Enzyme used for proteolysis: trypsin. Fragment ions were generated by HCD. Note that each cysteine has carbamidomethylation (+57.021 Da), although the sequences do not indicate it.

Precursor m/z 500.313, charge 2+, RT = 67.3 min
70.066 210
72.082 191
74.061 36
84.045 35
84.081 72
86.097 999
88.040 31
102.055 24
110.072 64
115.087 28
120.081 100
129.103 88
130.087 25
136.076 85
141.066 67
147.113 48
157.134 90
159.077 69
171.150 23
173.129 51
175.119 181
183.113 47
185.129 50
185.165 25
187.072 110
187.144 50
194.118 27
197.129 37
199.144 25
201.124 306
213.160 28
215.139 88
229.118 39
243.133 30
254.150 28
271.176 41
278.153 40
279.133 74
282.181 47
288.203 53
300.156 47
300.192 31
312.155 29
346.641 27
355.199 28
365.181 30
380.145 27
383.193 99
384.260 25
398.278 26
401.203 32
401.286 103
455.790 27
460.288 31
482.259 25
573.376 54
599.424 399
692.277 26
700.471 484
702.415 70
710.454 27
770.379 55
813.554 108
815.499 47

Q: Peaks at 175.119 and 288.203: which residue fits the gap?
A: The peaks are 113.084 apart, matching leucine or isoleucine (L/I) with residue mass 113.084.

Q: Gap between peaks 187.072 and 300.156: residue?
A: Gap: 113.084 | Match: leucine or isoleucine (L/I) | Residue mass: 113.084

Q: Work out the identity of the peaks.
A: 175.119 (y1), 288.203 (y2), 401.286 (y3), 599.424 (y5), 700.471 (y6), 813.554 (y7), 187.072 (b2), 300.156 (b3), 401.203 (b4), 271.176 (y2-NH3), 384.260 (y3-NH3), 398.278 (y7-H2O 2+), 455.790 (y8-H2O 2+), 383.193 (b4-H2O), 482.259 (b5-H2O), 159.077 (a2), 171.150 (int(VV-CO)), 173.129 (int(TV-CO)), 183.113 (int(TV-H2O)), 185.165 (int(VL-CO)), 187.144 (int(LT-CO)), 197.129 (int(LT-H2O)), 199.144 (int(VV)), 201.124 (int(TV)), 213.160 (int(VL)), 215.139 (int(LT)), 229.118 (int(N(+0.98)L)), 282.181 (int(TVV-H2O)), 300.192 (int(TVV)), 72.082 (imm(V)), 74.061 (imm(T)), 86.097 (imm(L/I))

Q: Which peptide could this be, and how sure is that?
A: AN(+0.98)LTVVLLR
Assignment confidence: 0.99
Alternative assignments: -

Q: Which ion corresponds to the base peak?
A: Ion imm(L/I) is the peak at m/z 86.097: the immonium ion of leucine or isoleucine.

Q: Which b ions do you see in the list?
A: b2, b3 and b4.